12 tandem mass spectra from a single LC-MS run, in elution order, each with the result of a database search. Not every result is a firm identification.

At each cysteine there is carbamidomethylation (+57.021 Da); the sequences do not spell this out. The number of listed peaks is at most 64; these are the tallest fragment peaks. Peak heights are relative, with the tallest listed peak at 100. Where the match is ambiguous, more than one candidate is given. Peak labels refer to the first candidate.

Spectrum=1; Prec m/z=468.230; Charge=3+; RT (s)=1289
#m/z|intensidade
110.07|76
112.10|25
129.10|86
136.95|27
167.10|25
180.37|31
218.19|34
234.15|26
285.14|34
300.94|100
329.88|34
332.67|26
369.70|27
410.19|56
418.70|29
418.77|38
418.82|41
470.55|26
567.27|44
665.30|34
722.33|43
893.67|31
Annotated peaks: 234.15 is y2 | 665.30 is y6 | 410.19 is y8 2+ | 285.14 is b2 | 567.27 is b5-NH3 | 332.67 is b6-NH3 2+ | 110.07 is imm. H
Proposed peptide: HFKGNPGENGMSK
Confidence in the match: likely, 75%
Alternative assignments: anything else (unlikely, 25%)

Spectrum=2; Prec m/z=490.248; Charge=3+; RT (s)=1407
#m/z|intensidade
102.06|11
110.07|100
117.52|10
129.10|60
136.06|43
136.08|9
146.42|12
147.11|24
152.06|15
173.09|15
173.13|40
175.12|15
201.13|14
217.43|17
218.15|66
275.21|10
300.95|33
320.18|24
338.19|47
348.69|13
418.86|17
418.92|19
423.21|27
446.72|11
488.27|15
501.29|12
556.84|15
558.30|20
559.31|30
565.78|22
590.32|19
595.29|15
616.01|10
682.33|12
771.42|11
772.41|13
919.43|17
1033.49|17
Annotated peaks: no ion series assigned
Proposed peptide: unknown

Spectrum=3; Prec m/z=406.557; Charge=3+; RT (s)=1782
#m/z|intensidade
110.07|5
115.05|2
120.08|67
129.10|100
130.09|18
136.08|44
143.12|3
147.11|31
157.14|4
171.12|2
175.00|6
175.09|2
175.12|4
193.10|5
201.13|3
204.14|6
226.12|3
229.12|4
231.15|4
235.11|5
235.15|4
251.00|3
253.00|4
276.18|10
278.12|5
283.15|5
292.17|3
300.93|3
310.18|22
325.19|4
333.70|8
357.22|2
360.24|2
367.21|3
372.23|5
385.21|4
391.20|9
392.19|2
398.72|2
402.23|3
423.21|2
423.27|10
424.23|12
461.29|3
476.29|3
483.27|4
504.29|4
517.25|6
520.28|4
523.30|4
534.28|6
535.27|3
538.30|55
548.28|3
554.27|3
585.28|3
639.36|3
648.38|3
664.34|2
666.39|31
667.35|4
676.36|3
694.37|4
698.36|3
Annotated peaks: no ion series assigned
Proposed peptide: unknown

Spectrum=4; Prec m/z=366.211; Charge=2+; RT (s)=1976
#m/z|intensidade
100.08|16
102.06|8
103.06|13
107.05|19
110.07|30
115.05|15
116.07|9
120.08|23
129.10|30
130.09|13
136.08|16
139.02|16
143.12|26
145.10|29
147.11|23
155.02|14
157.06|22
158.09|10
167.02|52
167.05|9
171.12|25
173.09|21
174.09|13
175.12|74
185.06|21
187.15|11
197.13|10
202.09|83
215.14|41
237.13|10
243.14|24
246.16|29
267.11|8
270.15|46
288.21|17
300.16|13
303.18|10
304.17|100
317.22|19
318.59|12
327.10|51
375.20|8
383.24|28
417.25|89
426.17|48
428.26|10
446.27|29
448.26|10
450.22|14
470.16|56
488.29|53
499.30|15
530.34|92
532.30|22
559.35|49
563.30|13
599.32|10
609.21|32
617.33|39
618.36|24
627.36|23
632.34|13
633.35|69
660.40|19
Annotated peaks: 175.12 is y1 | 246.16 is y2 | 632.34 is y6 | 171.12 is b2 | 158.09 is y1-NH3 | 143.12 is a2
Proposed peptide: VADSIAR
Confidence in the match: possible, 60%
Alternative assignments: VLASDAR (unlikely, 5%); IGDTVAR (unlikely, 5%); anything else (unlikely, 30%)
Another sequence also explains some of the peaks.

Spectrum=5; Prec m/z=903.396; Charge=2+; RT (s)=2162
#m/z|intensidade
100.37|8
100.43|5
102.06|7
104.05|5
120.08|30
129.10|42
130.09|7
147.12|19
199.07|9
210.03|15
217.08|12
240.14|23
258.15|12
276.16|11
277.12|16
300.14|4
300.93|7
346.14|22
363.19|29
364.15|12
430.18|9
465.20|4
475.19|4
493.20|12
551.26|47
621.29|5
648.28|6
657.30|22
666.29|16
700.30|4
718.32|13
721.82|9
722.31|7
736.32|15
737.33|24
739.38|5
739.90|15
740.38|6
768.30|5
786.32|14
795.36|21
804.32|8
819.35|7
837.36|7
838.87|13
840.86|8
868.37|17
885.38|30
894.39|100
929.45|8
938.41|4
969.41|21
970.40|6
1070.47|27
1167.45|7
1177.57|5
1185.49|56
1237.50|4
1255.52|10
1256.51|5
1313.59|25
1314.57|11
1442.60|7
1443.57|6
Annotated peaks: 147.12 is y1 | 276.16 is y2 | 363.19 is y3 | 551.26 is y5 | 666.29 is y6 | 737.33 is y7 | 868.37 is y8 | 969.41 is y9 | 1070.47 is y10 | 1185.49 is y11 | 1313.59 is y12 | 657.30 is y12 2+ | 721.82 is y13 2+ | 795.36 is y14 2+ | 838.87 is y15 2+ | 217.08 is b2 | 364.15 is b3 | 493.20 is b4 | 621.29 is b5 | 736.32 is b6 | 938.41 is b8 | 1255.52 is b11 | 1443.57 is b13 | 722.31 is b13 2+ | 129.10 is y1-H2O | 130.09 is y1-NH3 | 258.15 is y2-H2O | 648.28 is y6-H2O | 199.07 is b2-H2O | 346.14 is b3-H2O | 475.19 is b4-H2O | 718.32 is b6-H2O | 1237.50 is b11-H2O | 102.06 is a1 | 465.20 is a4 | 894.39 is parent-H2O 2+ | 277.12 is internal-FE | 104.05 is imm. M | 120.08 is imm. F
Proposed peptide: ESFEKDTTMADGMSEK
Confidence in the match: confident, 99%
Alternative assignments: n/a
PTMs: none
Explained intensity: 76%
Backbone bonds with an ion: 14 of 15

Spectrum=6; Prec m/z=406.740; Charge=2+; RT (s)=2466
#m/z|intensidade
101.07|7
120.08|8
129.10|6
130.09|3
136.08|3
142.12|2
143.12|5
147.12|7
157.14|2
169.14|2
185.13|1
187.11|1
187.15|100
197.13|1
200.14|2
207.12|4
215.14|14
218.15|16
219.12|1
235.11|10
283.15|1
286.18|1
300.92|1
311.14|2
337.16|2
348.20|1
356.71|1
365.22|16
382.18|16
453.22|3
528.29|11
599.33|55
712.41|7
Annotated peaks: no ion series assigned
Proposed peptide: unassigned

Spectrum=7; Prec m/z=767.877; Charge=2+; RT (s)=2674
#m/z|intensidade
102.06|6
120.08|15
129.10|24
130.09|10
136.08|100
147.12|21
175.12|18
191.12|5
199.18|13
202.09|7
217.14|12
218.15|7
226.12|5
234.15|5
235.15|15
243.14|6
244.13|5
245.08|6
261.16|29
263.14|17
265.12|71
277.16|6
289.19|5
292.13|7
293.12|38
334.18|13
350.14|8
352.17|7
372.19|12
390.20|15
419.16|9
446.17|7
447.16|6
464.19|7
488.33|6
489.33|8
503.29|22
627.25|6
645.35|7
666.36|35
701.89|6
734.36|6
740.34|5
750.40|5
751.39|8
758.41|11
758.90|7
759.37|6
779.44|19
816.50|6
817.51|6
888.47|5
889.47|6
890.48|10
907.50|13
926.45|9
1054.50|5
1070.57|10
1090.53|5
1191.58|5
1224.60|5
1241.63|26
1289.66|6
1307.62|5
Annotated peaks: 147.12 is y1 | 261.16 is y2 | 390.20 is y3 | 503.29 is y4 | 666.36 is y5 | 779.44 is y6 | 907.50 is y7 | 1070.57 is y8 | 1241.63 is y10 | 293.12 is b2 | 350.14 is b3 | 464.19 is b4 | 627.25 is b5 | 129.10 is y1-H2O | 130.09 is y1-NH3 | 244.13 is y2-NH3 | 372.19 is y3-H2O | 890.48 is y7-NH3 | 1224.60 is y10-NH3 | 446.17 is b4-H2O | 447.16 is b4-NH3 | 265.12 is a2 | 243.14 is internal-LE | 277.16 is internal-IY | 292.13 is internal-YQ | 102.06 is imm. E | 136.08 is imm. Y
Proposed peptide: YEGNYQIYLENK isolated at M+1
Confidence in the match: probable, 90%
Alternative assignments: n/a
PTMs: none
Explained intensity: 64%
Backbone bonds with an ion: 10 of 11
Another precursor seems to contribute: VYAFQSVM[Oxidation]EVM[Oxidation]AK (2+), giving 218.15 is y2 | 263.14 is b2 | 334.18 is b3 | 740.34 is y6 | 926.45 is y8 | 1054.50 is y9

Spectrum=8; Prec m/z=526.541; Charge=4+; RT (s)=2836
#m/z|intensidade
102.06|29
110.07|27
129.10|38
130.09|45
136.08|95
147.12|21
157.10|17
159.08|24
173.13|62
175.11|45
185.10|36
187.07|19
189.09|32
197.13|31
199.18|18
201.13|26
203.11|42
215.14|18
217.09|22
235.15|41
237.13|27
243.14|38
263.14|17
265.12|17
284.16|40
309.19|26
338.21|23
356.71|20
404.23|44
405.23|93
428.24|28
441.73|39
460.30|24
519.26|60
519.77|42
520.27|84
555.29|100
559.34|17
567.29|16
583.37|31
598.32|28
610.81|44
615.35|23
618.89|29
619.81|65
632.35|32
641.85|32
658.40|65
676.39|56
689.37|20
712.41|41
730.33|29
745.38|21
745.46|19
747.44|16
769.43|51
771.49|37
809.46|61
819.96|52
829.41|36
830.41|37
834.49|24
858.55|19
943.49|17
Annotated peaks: 147.12 is y1 | 460.30 is y4 | 745.46 is y7 | 858.55 is y8 | 583.37 is y11 2+ | 618.89 is y12 2+ | 676.39 is y13 2+ | 769.43 is y15 2+ | 819.96 is y16 2+ | 203.11 is b2 | 129.10 is y1-H2O | 130.09 is y1-NH3 | 185.10 is b2-H2O | 284.16 is b3-H2O | 175.11 is a2 | 102.06 is imm. E | 110.07 is imm. H | 136.08 is imm. Y
Proposed peptide: TTVYTGEDALGHLATIANKK
Confidence in the match: probable, 90%
Alternative assignments: n/a
PTMs: none
Explained intensity: 30%
Backbone bonds with an ion: 10 of 19
Another precursor seems to contribute: KPFSVVIPPPNVTGK (3+), giving 615.35 is y6 | 658.40 is b6 | 712.41 is y7 | 771.49 is b7 | 809.46 is y8

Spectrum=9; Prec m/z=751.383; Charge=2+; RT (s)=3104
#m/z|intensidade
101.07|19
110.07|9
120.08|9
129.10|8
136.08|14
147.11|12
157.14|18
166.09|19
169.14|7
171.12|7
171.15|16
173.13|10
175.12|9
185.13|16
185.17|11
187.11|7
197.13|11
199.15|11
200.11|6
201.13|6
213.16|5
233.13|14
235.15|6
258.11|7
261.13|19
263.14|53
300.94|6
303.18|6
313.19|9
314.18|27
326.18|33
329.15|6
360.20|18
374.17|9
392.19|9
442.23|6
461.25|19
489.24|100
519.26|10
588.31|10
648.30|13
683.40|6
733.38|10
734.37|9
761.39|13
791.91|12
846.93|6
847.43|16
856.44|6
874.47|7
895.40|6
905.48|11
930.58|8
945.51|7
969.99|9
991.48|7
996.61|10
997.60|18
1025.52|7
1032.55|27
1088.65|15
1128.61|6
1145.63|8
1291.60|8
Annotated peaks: no ion series assigned
Proposed peptide: no confident match

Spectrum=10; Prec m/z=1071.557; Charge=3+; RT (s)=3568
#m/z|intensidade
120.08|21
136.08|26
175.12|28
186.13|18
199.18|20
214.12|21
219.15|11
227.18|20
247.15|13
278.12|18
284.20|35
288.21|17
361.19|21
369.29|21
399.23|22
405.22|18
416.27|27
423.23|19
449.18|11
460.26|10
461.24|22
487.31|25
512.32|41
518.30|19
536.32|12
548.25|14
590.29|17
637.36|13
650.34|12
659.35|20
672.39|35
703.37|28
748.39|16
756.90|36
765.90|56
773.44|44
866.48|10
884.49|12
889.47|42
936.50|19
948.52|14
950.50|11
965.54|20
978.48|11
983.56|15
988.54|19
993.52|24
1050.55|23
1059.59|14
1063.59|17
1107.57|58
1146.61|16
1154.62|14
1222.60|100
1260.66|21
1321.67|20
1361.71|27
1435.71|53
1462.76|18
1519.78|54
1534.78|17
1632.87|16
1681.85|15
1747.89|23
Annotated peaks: no ion series assigned
Proposed peptide: no confident match

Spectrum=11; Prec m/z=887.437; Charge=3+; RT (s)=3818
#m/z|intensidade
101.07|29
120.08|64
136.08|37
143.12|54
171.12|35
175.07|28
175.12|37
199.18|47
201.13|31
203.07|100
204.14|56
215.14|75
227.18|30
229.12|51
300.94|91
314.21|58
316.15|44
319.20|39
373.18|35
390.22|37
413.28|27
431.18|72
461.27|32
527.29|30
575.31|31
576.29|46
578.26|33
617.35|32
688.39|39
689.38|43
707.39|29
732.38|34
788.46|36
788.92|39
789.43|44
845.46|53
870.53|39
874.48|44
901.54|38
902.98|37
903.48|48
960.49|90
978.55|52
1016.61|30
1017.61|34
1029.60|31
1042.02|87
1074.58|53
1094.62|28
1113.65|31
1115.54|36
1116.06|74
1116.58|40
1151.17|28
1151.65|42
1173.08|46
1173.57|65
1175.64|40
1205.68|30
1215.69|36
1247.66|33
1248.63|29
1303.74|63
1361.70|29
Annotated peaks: 319.20 is y3 | 1094.62 is y10 | 707.39 is y13 2+ | 788.92 is y14 2+ | 845.46 is y15 2+ | 902.98 is y16 2+ | 960.49 is y17 2+ | 1042.02 is y18 2+ | 1115.54 is y19 2+ | 1173.08 is y20 2+ | 203.07 is b2 | 316.15 is b3 | 431.18 is b4 | 578.26 is b5 | 175.07 is a2 | 120.08 is imm. F | 136.08 is imm. Y | 903.48 is y16 2+ isotope
Proposed peptide: SDLDFYDDIYTAFSHHLTSIATK
Confidence in the match: probable, 90%
Alternative assignments: n/a
PTMs: none
Explained intensity: 32%
Backbone bonds with an ion: 11 of 22

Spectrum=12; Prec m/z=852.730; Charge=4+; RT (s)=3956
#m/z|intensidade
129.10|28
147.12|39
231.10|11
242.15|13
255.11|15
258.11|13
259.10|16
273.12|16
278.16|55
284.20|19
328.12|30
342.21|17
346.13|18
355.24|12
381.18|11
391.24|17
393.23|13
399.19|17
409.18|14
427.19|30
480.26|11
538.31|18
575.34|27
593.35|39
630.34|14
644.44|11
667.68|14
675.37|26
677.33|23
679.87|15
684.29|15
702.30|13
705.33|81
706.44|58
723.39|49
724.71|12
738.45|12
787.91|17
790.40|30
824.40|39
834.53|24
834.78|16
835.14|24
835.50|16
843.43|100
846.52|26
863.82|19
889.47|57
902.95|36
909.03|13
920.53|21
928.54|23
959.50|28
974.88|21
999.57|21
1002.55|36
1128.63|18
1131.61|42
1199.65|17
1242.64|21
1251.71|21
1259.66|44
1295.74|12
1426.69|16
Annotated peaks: 147.12 is y1 | 846.52 is y8 | 738.45 is y13 2+ | 909.03 is y16 2+ | 1251.71 is y22 2+ | 863.82 is y23 3+ | 920.53 is y25 3+ | 974.88 is y26 3+ | 284.20 is b3 | 355.24 is b4 | 129.10 is y1-H2O | 787.91 is b15-NH3 2+
Proposed peptide: LGIAMYGLSPSMEIKPMLPYQLKPALALFSK
Confidence in the match: probable, 90%
Alternative assignments: n/a
PTMs: none
Explained intensity: 15%
Backbone bonds with an ion: 10 of 30
Another precursor seems to contribute: LLDYAEAGDNIGALLR (2+), giving 342.21 is b3 | 928.54 is y9 | 999.57 is y10 | 1199.65 is y12

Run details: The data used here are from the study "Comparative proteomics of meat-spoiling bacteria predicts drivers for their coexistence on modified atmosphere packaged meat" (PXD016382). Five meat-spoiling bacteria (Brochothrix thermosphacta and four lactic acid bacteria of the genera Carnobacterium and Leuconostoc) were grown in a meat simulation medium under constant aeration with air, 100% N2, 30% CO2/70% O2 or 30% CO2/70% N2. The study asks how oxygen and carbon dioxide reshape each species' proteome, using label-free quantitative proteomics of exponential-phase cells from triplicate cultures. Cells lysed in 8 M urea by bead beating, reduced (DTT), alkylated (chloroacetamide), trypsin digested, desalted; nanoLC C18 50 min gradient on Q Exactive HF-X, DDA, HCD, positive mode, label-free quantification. Experimental condition: material: bacterial cells; medium: meat simulation medium; time: exponential growth phase. Protease: trypsin. The instrument was Q Exactive HF-X, and the fragmentation method was HCD.